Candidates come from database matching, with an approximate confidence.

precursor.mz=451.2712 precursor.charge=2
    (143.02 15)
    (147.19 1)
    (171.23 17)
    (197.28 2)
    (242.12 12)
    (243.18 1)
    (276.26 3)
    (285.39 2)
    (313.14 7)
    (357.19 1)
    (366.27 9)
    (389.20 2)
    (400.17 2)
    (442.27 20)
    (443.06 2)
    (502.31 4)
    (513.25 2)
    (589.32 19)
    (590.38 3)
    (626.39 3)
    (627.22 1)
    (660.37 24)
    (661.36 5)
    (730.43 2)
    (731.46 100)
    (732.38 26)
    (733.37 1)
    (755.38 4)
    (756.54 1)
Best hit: GIAASLLEK (99%)
PTMs: none | Theoretical neutral mass: 900.5280 Da | Precursor mass error: -0.2 ppm | Explained intensity: 96% | Cleavages seen: 7 of 8 | Protein match: C4-dicarboxylate-binding periplasmic protein DctP (dctP, Q9KQR9) | Location: 45-53 | Measured neutral mass: 900.528 Da
Ions assigned: a2 (143.02), b2 (171.23), b3 (242.12), y2 (276.26), b4 (313.14), y7(2+) (366.27), y3 (389.20), b5 (400.17), precursor-H2O(2+) (442.27), y4 (502.31), b6 (513.25), y5 (589.32), y5 isotope (590.38), b7 (626.39), b7 isotope (627.22), y6 (660.37), y6 isotope (661.36), y7 (731.46), y7 isotope (732.38), b8 (755.38), b8 isotope (756.54)

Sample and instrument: Sample: Vibrio cholerae. The sample: strain: N16961 (El Tor O1); material: culture supernatant; genotype: rssP::kan (rhombosortase VC1981 insertion mutant); medium: LB broth; fraction: gel segment 10. Proteolysis was carried out with trypsin. The instrument in this experiment was LTQ Orbitrap Velos. MS2 resolution: low (0.5 m/z tolerance).